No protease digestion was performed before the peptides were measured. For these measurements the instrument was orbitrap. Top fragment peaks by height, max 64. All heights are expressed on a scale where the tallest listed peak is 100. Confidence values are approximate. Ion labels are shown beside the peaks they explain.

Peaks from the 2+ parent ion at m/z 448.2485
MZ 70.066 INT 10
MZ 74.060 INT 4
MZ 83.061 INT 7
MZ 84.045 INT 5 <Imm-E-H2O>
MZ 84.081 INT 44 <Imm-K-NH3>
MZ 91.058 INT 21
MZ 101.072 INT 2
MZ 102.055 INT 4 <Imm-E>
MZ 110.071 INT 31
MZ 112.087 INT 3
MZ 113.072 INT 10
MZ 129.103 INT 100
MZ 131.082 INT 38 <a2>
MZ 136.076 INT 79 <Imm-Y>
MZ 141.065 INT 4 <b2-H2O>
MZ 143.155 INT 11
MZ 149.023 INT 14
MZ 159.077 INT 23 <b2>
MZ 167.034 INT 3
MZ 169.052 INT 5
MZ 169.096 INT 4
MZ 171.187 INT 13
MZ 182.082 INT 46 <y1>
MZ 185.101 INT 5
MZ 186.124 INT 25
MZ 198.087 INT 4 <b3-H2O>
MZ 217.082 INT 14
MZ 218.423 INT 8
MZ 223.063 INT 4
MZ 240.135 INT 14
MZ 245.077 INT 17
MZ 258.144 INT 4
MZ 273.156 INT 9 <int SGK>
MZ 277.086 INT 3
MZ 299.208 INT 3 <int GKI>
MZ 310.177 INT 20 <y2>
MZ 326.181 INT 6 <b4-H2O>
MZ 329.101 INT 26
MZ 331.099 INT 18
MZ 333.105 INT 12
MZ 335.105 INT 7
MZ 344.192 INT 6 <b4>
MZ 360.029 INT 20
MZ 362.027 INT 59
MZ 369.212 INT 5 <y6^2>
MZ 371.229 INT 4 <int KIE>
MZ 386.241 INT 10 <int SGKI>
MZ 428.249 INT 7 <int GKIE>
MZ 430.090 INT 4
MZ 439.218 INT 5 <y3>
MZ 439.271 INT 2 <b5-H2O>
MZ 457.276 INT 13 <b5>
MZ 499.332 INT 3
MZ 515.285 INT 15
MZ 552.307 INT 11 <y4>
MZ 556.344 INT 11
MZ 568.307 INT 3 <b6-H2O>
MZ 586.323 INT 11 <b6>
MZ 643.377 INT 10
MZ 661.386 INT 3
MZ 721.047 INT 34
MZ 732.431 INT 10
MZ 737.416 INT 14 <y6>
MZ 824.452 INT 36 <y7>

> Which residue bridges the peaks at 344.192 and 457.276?
The gap equals 113.084 and corresponds to leucine or isoleucine (L/I), which has a residue mass of 113.084.

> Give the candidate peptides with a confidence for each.
  ASGKIEKY (high)

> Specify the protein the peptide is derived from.
LIM domain and actin-binding protein 1 (LIMA1, Q9UHB6), residues 183 to 190.

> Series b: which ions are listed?
b2, b4, b5 and b6.

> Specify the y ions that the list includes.
y1, y2, y3, y4, y6 and y7.